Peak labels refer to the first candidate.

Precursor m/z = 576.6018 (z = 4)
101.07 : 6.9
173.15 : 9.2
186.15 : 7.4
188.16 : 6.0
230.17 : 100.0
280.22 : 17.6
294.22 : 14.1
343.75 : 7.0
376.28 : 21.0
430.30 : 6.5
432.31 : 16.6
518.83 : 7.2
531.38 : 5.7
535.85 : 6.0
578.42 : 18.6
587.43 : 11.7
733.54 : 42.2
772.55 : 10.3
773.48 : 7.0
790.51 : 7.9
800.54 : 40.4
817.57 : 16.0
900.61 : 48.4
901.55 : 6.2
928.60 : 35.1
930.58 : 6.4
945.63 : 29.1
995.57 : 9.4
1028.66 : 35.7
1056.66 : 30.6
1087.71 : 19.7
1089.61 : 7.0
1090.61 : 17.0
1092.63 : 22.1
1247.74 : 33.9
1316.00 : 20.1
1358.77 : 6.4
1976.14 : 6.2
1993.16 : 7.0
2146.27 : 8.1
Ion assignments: 376.28 y1, 733.54 y2, 518.83 y5++, 1247.74 y7, 587.43 b1, 294.22 b1++, 343.75 b2++, 800.54 b3, 928.60 b4, 1056.66 b5, 1358.77 y8-NH3, 772.55 a3, 900.61 a4, 1028.66 a5, 101.07 immonium Q, 230.17 cleaved tag
ID: [TMT6plex]-K[TMT6plex]VNQQPNTSDK[TMT6plex]K[TMT6plex]
Confidence in the match: confident
PTMs: a TMT 6/10/11-plex tag on the N-terminus, a TMT 6/10/11-plex tag on K1, a TMT 6/10/11-plex tag on K11 and a TMT 6/10/11-plex tag on K12; Elemental formula: C89[13C]16H179N23[15N]4O29; Calculated mass: 2302.3780 Da; Bond coverage: 8 of 11; Protein: Ubiquitin carboxyl-terminal hydrolase 14 (USP14, P54578); Position in protein: 381-392; Order taken from the database: P6-N7, T8-D10

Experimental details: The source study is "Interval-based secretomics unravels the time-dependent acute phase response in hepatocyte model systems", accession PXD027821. This sample is of Homo sapiens origin. The protein sample was treated with trypsin for digestion. Instrument of acquisition: Q Exactive.